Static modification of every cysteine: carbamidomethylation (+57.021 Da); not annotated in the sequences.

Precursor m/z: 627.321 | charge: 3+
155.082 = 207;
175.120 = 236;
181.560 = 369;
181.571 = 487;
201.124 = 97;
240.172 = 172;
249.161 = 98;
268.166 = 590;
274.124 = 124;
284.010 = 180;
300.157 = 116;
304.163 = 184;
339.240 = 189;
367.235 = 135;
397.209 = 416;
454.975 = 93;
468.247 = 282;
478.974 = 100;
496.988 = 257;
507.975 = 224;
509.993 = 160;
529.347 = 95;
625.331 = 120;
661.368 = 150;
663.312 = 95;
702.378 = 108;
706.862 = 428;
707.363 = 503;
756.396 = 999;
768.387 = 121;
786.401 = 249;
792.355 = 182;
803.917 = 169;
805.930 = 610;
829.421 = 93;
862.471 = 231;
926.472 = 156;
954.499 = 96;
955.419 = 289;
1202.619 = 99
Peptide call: ICYLQYLSHK[+42.0106]LDER (90%)
Modified residues: acetylation on K10; Elemental formula: C84H130N22O25S; Monoisotopic mass: 1878.9298 Da; Matched intensity: 11%; Bond coverage: 6 of 13; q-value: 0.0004; Source protein: Phospholipase D1 (SPO14, P36126); Protein positions: 1408-1421
Peak assignments: [(175.12, "y1"), (304.16, "y2"), (803.92, "y12^2"), (926.47, "y7"), (274.12, "b2"), (702.38, "y5"), (1202.62, "y9")]

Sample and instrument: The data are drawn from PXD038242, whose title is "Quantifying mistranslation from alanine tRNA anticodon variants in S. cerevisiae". Origin (species): Saccharomyces cerevisiae. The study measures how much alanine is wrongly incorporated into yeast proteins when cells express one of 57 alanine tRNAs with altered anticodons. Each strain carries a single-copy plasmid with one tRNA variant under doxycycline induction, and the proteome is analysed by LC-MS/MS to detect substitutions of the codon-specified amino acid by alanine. Sample details: material: cells; medium: medium lacking leucine and uracil. Proteins were digested with trypsin. Fragmentation: HCD; instrument: Orbitrap Eclipse.